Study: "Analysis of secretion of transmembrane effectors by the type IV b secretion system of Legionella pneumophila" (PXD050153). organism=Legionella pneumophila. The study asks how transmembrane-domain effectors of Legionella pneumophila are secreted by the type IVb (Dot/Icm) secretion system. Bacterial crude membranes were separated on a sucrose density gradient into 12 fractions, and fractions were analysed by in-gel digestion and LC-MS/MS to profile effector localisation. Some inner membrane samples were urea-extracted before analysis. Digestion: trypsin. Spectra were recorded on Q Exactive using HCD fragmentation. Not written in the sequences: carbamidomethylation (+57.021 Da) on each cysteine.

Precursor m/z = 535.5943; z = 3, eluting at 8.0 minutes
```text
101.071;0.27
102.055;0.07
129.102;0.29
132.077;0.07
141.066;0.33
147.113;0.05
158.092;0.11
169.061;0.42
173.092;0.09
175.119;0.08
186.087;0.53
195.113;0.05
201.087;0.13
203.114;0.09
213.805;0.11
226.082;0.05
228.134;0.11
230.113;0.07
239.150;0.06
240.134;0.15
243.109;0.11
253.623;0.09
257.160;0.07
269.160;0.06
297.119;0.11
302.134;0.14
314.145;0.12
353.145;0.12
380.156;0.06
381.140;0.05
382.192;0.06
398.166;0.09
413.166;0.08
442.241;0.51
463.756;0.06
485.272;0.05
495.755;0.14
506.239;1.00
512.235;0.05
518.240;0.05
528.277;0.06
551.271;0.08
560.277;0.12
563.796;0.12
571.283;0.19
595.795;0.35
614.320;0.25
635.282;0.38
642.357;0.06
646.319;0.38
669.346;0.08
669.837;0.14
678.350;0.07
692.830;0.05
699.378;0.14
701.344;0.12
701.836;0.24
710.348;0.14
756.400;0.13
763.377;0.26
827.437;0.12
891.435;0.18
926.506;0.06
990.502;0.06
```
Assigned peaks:
ion	m/z
y1+ +R	175.119
y4+ +PSM[Oxidation]	506.239
y4++	253.623
y5+ +E	635.282
y6+ +K	763.377
y6++	382.192
y7+ +Q	891.435
y8+ +V	990.502
y8++	495.755
y9++ +E	560.277
y10++ +A	595.795
y11++ +T	646.319
y12++ +Q	710.348
b2+ +AN	186.087
b3+ +Q	314.145
y4-CH4SO+	442.241
y5-CH4SO+	571.283
y6-CH4SO+	699.378
y7-CH4SO+	827.437
y8-CH4SO+	926.506
y8-CH4SO++	463.756
y9-CH4SO++	528.277
y9-H2O++	551.271
y10-CH4SO++	563.796
y11-CH4SO++	614.320
y12-CH4SO++	678.350
y12-H2O++	701.344
y12-NH3++	701.836
b2-NH3+	169.061
b3-NH3+	297.119
b4-NH3+	398.166
a2+	158.092
int. TA	173.092
int. AE	201.087
int. VQ	228.134
int. QT	230.113
int. NQ	243.109
int. QK	257.160
int. TAE	302.134
int. EVQK	485.272
imm(Q)	101.071
imm(E)	102.055
Top hit: ANQTAEVQKEPSM[Oxidation]R (prob. 0.99)
Modified residues: oxidation on M13 | Elemental formula: C64H109N21O25S | Calculated mass: 1603.7624 Da | Precursor mass error: -0.8 ppm | Share of listed intensity explained: 78% | Bonds covered: 10 of 13 | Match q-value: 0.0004 | Protein's organism: Legionella pneumophila